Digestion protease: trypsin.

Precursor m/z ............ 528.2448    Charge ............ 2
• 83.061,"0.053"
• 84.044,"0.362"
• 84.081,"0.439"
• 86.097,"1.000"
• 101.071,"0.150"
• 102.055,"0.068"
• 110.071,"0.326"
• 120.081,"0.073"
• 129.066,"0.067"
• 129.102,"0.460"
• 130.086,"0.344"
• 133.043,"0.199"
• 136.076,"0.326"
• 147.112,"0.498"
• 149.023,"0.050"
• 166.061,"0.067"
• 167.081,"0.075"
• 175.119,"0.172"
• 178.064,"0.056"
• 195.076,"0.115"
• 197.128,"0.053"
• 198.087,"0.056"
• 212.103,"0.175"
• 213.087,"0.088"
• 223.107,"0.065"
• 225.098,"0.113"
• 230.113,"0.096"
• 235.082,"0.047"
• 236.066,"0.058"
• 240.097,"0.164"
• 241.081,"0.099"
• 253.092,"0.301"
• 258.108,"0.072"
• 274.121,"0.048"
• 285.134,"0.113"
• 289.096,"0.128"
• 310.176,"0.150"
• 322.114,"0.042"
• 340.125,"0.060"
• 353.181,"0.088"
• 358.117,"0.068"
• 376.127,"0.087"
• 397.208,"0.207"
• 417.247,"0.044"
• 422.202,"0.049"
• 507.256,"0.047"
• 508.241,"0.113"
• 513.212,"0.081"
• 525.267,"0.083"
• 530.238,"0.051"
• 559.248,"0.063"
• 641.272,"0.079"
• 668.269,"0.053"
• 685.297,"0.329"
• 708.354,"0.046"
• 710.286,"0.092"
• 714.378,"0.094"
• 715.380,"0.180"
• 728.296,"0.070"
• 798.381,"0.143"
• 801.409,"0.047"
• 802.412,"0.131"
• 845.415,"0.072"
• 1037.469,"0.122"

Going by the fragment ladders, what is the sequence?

The precursor, m/z 528.2448 with charge state 2+, has neutral mass 1054.475 Da.

Stepping through the y ions from the C-terminus, beginning from water plus a proton (19.018):
y1 147.112: +128.094 = K
y2 310.176: +163.064 = Y
y3 397.208: +87.032 = S
y4 525.267: +128.059 = Q
y5 685.297: +160.030 = C(+57.02)
y6 798.381: +113.084 = L/I
From the final y ion to the whole peptide (MH+): 257.10 = possibly A + W, or C(+57.02) + P, or E + Q (order not shown)

These steps get as far as {257.10}LC[Carbamidomethyl]QSYK, leaving the gaps open. I and L are not distinguished.

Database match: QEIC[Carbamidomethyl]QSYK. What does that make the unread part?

Gap 257.10 -> QE (257.101)
Total: 1054.475 Da calculated, 1054.475 Da from the precursor.

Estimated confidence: 99%
Peak assignments:
m/z 86.097: imm. L/I
m/z 147.112: y1
m/z 129.102: y1-H2O
m/z 84.081: imm. K-NH3
m/z 84.044: imm. E-H2O
m/z 130.086: y1-NH3
m/z 685.297: y5
m/z 136.076: imm. Y
m/z 397.208: y3
m/z 133.043: imm. C(cam)
m/z 240.097: b2-H2O
m/z 310.176: y2
m/z 101.071: a1
m/z 798.381: y6
m/z 289.096: int C[Carbamidomethyl]Q
m/z 508.241: y4-NH3
m/z 241.081: b2-NH3
m/z 230.113: a2
m/z 353.181: b3-H2O
m/z 376.127: int C[Carbamidomethyl]QS
m/z 525.267: y4
m/z 513.212: b4-H2O
m/z 641.272: b5-H2O
m/z 258.108: b2
m/z 728.296: b6-H2O
m/z 102.055: imm. E
m/z 358.117: int C[Carbamidomethyl]QS-H2O
m/z 668.269: y5-NH3
m/z 274.121: int IC[Carbamidomethyl]
m/z 507.256: y4-H2O